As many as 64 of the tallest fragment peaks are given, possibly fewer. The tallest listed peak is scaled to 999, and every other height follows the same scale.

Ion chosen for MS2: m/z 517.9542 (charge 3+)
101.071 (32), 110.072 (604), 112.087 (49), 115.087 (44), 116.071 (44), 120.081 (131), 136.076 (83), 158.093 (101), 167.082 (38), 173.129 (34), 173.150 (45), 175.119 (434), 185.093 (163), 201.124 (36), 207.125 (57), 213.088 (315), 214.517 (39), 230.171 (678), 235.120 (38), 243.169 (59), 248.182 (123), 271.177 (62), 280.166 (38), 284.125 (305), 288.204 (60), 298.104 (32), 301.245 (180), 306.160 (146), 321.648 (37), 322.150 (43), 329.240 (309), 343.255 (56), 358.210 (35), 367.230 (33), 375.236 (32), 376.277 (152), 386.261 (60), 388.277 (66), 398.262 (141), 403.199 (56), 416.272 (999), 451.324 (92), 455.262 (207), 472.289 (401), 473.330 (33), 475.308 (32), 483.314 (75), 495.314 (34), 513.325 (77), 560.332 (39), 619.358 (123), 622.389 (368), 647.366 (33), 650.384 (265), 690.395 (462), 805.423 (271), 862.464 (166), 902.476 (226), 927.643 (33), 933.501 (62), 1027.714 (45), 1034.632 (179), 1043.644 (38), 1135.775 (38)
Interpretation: [+229.1629]-VSPHPDAFPSLR
Confidence: 99%
Modifications: a TMT 6/10/11-plex tag on the N-terminus
Chemical formula: C68[13C]4H111N18[15N]O19
Mass error: -0.0 ppm
Explained intensity: 82%
Bond coverage: 11 of 11
Source protein: Valine--tRNA ligase (VARS1, P26640)
Protein positions: 6-17
Peak assignments: immonium H (110.07) | immonium R-NH3 (112.09) | immonium F (120.08) | y1-NH3 (158.09) | int. SP-H2O (167.08) | int. SL-CO (173.13) | y1 (175.12) | int. SP (185.09) | int. SL (201.12) | int. PH-CO (207.13) | int. PD (213.09) | tag ion (230.17) | int. PH (235.12) | y2-NH3 (271.18) | int. PDA (284.13) | y2 (288.20) | a1 (301.25) | int. SPH (322.15) | b1 (329.24) | y3-NH3 (358.21) | y3 (375.24) | a2 (388.28) | b2-H2O (398.26) | int. AFPS (403.20) | b2 (416.27) | y4-NH3 (455.26) | y4 (472.29) | b3-H2O (495.31) | b3 (513.33) | y5 (619.36) | a4 (622.39) | b4 (650.38) | y6 (690.40) | y7 (805.42) | b6 (862.46) | y8 (902.48) | b7 (933.50)

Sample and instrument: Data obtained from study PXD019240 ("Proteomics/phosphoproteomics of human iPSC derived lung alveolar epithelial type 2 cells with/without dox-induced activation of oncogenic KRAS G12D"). This sample is of Homo sapiens origin. The sample: strain: iPSC line with NKX2-1 GFP and SFTPC tdTomato reporters; material: iPSC-derived alveolar epithelial type 2 cells; genotype: doxycycline-inducible KRAS G12D in AAVS1; extract: whole proteome; tmt mix: doxycycline vs vehicle. Protease: trypsin. Measured on Q Exactive HF-X. The software merged each recognised isotope cluster into one peak at charge 1.